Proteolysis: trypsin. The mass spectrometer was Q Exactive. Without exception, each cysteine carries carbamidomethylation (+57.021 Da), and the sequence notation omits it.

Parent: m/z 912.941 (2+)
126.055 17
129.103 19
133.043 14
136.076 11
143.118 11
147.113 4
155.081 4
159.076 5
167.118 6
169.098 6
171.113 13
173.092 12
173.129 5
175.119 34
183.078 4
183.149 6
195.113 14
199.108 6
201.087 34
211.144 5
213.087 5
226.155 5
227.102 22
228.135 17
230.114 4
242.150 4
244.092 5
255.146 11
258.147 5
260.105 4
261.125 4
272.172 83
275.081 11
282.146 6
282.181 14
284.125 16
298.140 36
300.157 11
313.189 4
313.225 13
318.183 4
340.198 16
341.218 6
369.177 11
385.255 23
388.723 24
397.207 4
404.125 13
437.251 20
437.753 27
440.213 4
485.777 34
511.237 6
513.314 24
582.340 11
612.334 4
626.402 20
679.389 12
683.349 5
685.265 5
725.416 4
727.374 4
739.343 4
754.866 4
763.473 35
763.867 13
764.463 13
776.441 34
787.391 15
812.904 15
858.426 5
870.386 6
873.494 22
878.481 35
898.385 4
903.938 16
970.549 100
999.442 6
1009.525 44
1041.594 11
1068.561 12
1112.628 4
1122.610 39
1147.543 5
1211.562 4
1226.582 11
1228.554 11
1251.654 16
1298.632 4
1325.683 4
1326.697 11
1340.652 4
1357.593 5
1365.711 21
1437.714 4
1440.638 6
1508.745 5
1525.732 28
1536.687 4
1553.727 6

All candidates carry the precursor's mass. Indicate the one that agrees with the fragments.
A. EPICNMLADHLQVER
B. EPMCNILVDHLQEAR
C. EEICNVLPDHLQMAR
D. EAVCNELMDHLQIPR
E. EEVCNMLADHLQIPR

D. Matching b and y ions: 3 for A, 2 for B, 1 for C, 17 for D and 8 for E.

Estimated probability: 99%
What each peak is: imm C(cam) at 133.04, a2 at 173.09, y1 at 175.12, b2-H2O at 183.08, b2 at 201.09, y2-NH3 at 255.15, y2 at 272.17, b3-H2O at 282.15, b3 at 300.16, y3 at 385.26, int CNE at 404.13, y4 at 513.31, y5 at 626.40, y11 2+ at 683.35, b6-H2O at 685.27, y12-NH3 2+ at 754.87, y13 2+ at 812.90, y7 at 878.48, precursor-H2O 2+ at 903.94, y8 at 1009.53, y9 at 1122.61, y10 at 1251.65, y11 at 1365.71, b12 at 1440.64, y12 at 1525.73, b13-NH3 at 1536.69, b13 at 1553.73
Likely co-fragmented peptide: SAVPIAPKPDFAMPEAAAPPPPPAAAPR, charge 3, m/z 912.16; its peaks: b2 at 159.08, b3 at 258.15, y6 at 582.34, y7 at 679.39, b8 at 764.46, y8 at 776.44, y9 at 873.49, y10 at 970.55, y12 at 1112.63